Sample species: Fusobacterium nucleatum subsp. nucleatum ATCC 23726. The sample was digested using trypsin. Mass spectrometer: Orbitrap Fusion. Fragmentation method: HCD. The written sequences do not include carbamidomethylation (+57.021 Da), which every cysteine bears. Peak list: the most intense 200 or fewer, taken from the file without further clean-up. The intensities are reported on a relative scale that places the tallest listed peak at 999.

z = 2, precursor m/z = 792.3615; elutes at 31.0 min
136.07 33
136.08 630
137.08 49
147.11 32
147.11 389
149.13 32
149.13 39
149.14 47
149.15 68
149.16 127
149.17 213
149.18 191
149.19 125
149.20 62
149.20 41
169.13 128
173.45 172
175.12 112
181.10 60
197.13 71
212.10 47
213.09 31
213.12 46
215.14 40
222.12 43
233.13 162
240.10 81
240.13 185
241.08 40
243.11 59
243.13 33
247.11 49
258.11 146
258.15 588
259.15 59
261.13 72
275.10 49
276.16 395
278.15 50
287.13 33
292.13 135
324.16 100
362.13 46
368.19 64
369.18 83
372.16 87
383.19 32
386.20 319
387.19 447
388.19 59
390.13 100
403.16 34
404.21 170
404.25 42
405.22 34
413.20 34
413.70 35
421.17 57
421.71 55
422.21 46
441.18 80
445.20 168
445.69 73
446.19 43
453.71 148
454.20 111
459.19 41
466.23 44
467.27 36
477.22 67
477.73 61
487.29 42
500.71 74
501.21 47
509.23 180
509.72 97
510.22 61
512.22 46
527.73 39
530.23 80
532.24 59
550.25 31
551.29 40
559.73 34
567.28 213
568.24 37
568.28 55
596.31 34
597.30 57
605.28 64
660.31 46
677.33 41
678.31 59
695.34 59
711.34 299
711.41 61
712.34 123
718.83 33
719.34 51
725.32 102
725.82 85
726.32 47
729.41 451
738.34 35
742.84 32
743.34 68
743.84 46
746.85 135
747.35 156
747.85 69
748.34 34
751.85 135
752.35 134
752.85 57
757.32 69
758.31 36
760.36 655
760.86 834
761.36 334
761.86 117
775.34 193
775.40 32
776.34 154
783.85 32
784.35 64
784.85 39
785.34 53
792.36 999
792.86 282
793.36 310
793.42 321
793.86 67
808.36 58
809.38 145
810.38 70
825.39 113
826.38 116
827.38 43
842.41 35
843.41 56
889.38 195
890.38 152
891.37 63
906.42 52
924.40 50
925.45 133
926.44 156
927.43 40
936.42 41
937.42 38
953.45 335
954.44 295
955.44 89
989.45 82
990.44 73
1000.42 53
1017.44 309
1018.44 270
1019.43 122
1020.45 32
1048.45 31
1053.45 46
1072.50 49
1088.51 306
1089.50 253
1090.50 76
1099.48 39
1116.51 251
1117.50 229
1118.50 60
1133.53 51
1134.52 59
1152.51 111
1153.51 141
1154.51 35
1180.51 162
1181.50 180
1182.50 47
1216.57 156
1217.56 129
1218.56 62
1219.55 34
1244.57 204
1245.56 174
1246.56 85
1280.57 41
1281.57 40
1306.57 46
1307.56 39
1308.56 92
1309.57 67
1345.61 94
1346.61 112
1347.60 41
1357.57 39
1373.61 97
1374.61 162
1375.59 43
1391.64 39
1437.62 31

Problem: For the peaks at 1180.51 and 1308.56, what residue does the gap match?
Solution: That is a gap of 128.05, so it matches glutamine (Q) (residue mass 128.06).

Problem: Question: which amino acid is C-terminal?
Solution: Residue: lysine (K).

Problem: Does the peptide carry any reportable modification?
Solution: Yes. Mods: oxidation on M1.

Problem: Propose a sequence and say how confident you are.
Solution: M[+15.9949]LNREDNQYQEK (near certain, 99%)

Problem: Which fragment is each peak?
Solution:
ion	m/z
p^2	792.36
p-CH4SO^2+i	760.86
p-CH4SO^2	760.36
immonium Y	136.08
y2-H2O	258.15
y3-NH3	387.19
y2	276.16
y1	147.11
b8-CH4SO	953.45
p-CH4SO^2+2i	761.36
y3-H2O	386.20
p^2+2i	793.36
b8	1017.44
b6-CH4SO	711.34
b8-CH4SO+i	954.44
p^2+i	792.86
b8+i	1018.44
b9-CH4SO	1116.51
b9-CH4SO+i	1117.50
y4	567.28
b10-CH4SO	1244.57
b7	889.38
b6	775.34
b8^2	509.23
b9+i	1181.50
b10-CH4SO+i	1245.56
y3	404.21
b7^2	445.20
b9	1180.51
a2	233.13
b11-CH4SO+i	1374.61
a6	747.35
b6+i	776.34
y6	809.38
a9+i	1153.51
b8+2i	1019.43
p-CH4SO^2+3i	761.86
b7-CH4SO	825.39
a9	1152.51
b11-CH4SO	1373.61
b10	1308.56
b8-CH4SO+2i	955.44
b10-CH4SO+2i	1246.56
a8	989.45
b8-NH3^2	500.71
b7^2+i	445.69
b2	261.13
b2-CH4SO	197.13
y6+i	810.38
b6-H2O	757.32
b10+i	1309.57
p^2+3i	793.86
y9^2	605.28
b9-CH4SO+2i	1118.50
y5	695.34
y5-NH3	678.31
y2-H2O+i	259.15
y3-NH3+i	388.19
YQE internal	421.17
y4+i	568.28
b8-NH3	1000.42
y7	924.40
immonium Y+i	137.08
b8-NH3^2+i	501.21
b9+2i	1182.50
y8	1053.45
y10-NH3	1306.57
b5	660.31
a10	1280.57
a10+i	1281.57
y10-NH3+i	1307.56
b6-NH3	758.31
b4-CH4SO	467.27
a9+2i	1154.51
YQE-H2O internal	403.16
b5-CH4SO	596.31
y3+i	405.22
p-NH3^2	783.85
b11	1437.62
y4-NH3	550.25

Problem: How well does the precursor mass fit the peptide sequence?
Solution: Calculated m/z: 792.3596; error: +2.4 ppm.

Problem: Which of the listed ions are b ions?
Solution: b2, b5, b6, b7, b8, b9, b10 and b11.